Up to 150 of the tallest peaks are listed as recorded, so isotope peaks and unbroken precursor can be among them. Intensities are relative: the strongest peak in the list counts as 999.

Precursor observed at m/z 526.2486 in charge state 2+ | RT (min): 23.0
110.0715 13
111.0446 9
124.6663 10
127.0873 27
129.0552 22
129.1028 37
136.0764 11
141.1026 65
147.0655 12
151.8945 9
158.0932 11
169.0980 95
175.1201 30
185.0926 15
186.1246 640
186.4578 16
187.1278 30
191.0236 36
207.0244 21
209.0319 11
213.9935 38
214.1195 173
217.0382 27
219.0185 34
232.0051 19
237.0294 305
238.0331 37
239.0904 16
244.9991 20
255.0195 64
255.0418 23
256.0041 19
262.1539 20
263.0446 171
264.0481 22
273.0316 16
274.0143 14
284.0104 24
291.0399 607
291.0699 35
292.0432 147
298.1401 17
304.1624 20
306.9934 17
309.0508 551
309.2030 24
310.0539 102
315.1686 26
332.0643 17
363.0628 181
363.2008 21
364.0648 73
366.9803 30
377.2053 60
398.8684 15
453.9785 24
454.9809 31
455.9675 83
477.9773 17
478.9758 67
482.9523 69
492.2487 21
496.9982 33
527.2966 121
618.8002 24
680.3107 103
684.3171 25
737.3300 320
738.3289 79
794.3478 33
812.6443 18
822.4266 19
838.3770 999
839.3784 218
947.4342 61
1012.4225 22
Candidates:
  NVTGGMETSR, probability 99%
Modified residues: none
Share of listed intensity explained: 42%
Backbone bonds with an ion: 7 of 9
Protein match: Collectin-12 (COLEC12, Q5KU26)
Position in protein: 67-76
Species: Homo sapiens
Stretches of unproven order: N1-V2, G5-M6
Fragment assignments: [(158.09, "y1-NH3"), (175.12, "y1"), (186.12, "a2"), (187.13, "a2 13C"), (214.12, "b2"), (262.15, "y2"), (298.14, "b3-NH3"), (315.17, "b3"), (363.20, "y3"), (492.25, "y4"), (680.31, "y6"), (737.33, "y7"), (738.33, "y7 13C"), (838.38, "y8"), (839.38, "y8 13C")]

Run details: The specimen is from Homo sapiens. Fragmentation was carried out by HCD.